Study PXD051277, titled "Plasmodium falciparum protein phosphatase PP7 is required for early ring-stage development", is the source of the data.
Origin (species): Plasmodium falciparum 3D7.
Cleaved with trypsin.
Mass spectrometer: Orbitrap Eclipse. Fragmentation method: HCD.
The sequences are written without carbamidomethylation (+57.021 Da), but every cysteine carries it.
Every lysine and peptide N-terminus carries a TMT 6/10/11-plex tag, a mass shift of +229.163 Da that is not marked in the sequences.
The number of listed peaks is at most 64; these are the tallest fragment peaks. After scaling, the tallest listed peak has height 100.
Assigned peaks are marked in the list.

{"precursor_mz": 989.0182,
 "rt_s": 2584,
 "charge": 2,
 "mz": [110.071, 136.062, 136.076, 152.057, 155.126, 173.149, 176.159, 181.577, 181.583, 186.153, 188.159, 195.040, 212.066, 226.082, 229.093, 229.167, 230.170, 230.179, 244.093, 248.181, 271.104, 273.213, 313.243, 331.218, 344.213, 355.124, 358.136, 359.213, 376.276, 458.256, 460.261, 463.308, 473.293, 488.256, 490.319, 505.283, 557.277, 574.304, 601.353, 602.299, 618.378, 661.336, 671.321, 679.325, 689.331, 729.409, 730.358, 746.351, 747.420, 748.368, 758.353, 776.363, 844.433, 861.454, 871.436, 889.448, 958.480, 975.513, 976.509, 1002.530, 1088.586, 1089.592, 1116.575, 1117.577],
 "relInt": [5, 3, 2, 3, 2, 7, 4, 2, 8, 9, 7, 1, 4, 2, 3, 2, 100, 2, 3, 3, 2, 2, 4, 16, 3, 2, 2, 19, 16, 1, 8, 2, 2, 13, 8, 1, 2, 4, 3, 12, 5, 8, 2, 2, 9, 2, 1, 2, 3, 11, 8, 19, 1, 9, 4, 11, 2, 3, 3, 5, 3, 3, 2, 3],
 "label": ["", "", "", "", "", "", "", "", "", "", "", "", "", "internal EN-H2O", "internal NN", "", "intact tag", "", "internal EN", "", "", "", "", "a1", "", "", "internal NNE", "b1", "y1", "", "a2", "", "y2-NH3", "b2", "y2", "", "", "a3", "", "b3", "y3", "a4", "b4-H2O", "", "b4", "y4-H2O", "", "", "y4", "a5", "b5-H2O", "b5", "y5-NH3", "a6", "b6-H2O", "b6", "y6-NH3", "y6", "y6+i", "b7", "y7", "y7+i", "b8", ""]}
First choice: EENSSIINNEQNK, 0.99
Modifications: only the fixed ones
Calculated monoisotopic mass: 1976.0216 Da
Matched intensity: 78%
Bonds covered: 12 of 12
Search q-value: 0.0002
Protein match: Zinc finger protein, putative (PF3D7_0818500, Q8IB20)
Residues: 92-104
Taxon: Plasmodium falciparum